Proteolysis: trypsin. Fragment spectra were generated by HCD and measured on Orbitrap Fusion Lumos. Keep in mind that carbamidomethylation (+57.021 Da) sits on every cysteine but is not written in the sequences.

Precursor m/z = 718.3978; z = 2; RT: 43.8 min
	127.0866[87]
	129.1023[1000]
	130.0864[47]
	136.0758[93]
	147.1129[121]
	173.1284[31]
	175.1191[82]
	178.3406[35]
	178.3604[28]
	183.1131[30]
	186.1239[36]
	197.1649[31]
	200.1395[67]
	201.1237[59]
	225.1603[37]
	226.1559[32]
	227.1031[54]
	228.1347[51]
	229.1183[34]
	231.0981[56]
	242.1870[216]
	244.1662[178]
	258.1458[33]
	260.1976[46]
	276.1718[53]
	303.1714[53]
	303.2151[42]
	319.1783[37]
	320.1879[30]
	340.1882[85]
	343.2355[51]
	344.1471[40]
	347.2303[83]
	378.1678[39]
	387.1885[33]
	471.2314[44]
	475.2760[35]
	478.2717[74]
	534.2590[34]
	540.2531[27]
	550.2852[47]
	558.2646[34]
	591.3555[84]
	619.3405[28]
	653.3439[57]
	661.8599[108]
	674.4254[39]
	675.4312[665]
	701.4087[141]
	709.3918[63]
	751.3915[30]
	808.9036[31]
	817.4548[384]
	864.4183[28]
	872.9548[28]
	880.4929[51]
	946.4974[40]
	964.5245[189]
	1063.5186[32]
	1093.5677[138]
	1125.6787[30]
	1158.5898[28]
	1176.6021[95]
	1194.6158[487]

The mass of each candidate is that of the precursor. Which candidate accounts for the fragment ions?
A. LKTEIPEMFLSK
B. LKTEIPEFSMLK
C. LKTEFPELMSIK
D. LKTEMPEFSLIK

C, i.e. LKTEFPELMSIK. Series b and y, matched ions: 8 for A, 10 for B, 14 for C and 10 for D.

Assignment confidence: 99%
Peak labels: y1 +K = 147.11, y2 +I = 260.20, y3 +S = 347.23, y4 +M = 478.27, y5 +L = 591.36, y7 +PE = 817.45, y8 +F = 964.52, y9 +E = 1093.57, y10 +T = 1194.62, y11++ +K = 661.86, b2 +LK = 242.19, b3 +T = 343.24, b5 +EF = 619.34, b10 = 1176.60, y1-H2O = 129.10, y1-NH3 = 130.09, y11-NH3++ = 653.34, b2-NH3 = 225.16, b10-H2O = 1158.59, p-H2O++ = 709.39, int PEL = 340.19, int TEF = 378.17, int PELM = 471.23, int PELMS = 558.26